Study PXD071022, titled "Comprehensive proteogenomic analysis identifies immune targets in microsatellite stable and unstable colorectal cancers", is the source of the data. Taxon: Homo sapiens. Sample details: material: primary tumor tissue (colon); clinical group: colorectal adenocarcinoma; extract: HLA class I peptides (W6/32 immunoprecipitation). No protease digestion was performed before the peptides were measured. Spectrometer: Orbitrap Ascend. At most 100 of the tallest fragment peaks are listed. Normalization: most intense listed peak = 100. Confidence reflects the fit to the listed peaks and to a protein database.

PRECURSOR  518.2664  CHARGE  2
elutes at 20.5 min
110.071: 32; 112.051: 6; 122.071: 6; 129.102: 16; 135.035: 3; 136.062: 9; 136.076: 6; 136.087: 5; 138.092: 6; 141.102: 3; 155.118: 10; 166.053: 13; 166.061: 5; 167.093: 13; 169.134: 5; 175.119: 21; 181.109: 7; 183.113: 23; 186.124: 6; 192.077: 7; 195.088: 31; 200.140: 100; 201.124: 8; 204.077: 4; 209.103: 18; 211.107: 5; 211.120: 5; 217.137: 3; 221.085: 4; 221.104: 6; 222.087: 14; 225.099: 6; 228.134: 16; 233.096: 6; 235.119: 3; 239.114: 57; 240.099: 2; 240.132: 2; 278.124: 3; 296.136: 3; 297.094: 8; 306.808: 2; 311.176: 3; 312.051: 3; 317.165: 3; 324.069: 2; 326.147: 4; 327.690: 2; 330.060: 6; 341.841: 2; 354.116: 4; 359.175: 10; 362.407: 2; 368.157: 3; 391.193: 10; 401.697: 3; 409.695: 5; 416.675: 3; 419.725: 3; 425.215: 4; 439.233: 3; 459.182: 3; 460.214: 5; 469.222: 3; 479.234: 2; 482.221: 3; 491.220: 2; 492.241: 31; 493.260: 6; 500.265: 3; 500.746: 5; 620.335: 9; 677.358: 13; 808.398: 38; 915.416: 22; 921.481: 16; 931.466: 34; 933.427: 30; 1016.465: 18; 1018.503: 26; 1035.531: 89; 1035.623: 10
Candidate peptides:
1. NLMGKTSER | almost certain
Intensity explained: 38% | Protein match: Transcription factor 12 (TCF12, Q99081) | Taxon: Homo sapiens | Order taken from the database: S7-E8
Peak labels: 175.119 [y1] | 200.140 [a2] | 211.107 [b2-NH3] | 228.134 [b2] | 317.165 [internal MGK] | 359.175 [b3] | 391.193 [y3] | 492.241 [y4] | 620.335 [y5] | 677.358 [y6] | 808.398 [y7] | 921.481 [y8] | 1035.531 [p]